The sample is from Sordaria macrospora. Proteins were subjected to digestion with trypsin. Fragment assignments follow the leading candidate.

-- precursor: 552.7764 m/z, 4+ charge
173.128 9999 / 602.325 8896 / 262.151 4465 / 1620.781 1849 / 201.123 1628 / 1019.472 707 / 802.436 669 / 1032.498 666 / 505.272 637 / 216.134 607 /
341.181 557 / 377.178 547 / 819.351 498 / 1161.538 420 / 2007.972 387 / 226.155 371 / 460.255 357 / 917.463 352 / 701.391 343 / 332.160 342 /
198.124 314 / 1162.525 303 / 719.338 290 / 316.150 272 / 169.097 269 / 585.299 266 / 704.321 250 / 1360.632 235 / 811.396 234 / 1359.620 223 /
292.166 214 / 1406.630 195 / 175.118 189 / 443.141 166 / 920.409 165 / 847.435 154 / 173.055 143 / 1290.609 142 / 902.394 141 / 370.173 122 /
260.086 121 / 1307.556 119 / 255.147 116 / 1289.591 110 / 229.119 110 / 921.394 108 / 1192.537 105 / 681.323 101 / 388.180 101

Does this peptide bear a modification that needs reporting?
Negative.

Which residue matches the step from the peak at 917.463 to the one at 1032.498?
Taking the difference yields 115.035, in agreement with aspartate (D), residue mass 115.027.

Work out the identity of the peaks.
y1 (175.118); y2 (262.151); y3 (377.178); y4 (505.272); y4+++ (169.097); y5 (602.325); y6 (701.391); y7 (802.436); y8 (917.463); y9 (1032.498); y10 (1161.538); y14 (1620.781); y18 (2007.972); b2 (201.123); b3 (316.150); b13 (1406.630); y5-NH3 (585.299); a2 (173.128); internal DG (173.055); internal SK-H2O (198.124); internal SK (216.134); internal KP (226.155); internal LD (229.119); internal DGS (260.086); internal YK (292.166); internal PAY (332.160); internal PKD (341.181); internal DGSK (388.180); internal KPAY (460.255); internal PAYKED (704.321)

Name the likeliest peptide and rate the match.
SLDGSKPAYKEDDTVPKDSR, 0.99

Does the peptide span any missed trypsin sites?
Cleavage was missed after K10 and K17, for a total of 2.